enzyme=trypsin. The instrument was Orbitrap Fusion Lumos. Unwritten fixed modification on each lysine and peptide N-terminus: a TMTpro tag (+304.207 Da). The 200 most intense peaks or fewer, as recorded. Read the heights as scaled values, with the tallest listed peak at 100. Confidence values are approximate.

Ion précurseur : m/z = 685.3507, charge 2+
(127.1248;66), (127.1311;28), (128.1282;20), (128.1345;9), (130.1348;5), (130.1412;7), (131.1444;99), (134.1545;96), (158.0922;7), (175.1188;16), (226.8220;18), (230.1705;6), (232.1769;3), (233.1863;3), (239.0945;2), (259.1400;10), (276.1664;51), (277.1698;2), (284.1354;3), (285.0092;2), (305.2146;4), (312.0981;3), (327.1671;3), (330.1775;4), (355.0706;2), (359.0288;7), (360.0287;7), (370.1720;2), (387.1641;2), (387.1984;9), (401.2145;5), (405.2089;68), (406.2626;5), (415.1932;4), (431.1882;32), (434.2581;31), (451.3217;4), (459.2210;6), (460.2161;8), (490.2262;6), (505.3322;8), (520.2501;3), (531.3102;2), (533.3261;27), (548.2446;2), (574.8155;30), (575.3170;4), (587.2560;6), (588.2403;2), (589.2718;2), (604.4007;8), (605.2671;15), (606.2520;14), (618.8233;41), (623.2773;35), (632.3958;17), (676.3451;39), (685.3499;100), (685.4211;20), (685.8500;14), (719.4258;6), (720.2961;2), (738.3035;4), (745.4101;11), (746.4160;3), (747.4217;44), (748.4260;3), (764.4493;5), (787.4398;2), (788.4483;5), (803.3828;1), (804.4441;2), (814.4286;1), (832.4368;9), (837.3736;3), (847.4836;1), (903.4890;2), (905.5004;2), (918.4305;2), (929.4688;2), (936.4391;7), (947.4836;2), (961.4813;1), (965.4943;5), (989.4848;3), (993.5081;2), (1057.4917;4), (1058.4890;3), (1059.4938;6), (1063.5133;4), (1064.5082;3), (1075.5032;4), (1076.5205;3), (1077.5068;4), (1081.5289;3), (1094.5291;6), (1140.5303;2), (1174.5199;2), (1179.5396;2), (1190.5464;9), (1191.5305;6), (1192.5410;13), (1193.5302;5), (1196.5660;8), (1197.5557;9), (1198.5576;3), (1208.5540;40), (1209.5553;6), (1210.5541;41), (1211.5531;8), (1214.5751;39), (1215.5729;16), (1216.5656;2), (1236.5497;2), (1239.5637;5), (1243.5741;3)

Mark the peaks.
y1 175.1188, y2 276.1664, y3 405.2089, y4 623.2773, y5 738.3035, y6 837.3736, y7 936.4391, b1 434.2581, b2 533.3261, b3 632.3958, b4 747.4217, b5 965.4943, b6 1094.5291, y1-NH3 158.0922, y2-NH3 259.1400, y3-H2O 387.1984, y4-H2O 605.2671, y4-NH3 606.2520, y5-H2O 720.2961, y7-H2O 918.4305, y7-NH3++ 460.2161, b5-H2O 947.4836, b6-H2O 1076.5205, a1 406.2626, a2 505.3322, a3 604.4007, a4 719.4258, prec-H2O++ 676.3451, prec++ 685.3499, cleaved tag 305.2146, reporter 127.1248, reporter 127.1311, reporter 128.1282, reporter 128.1345, reporter 130.1348, reporter 130.1412, reporter 131.1444, reporter 134.1545, y2 iso1 277.1698, prec++ iso1 685.8500, b4 iso1 748.4260

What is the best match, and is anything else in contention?
#1 EVVDW[+31.9898]ETR (90%)

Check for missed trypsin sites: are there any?
No missed cleavages.

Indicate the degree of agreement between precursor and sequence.
The computed m/z is 685.3496; the error is therefore +1.6 ppm.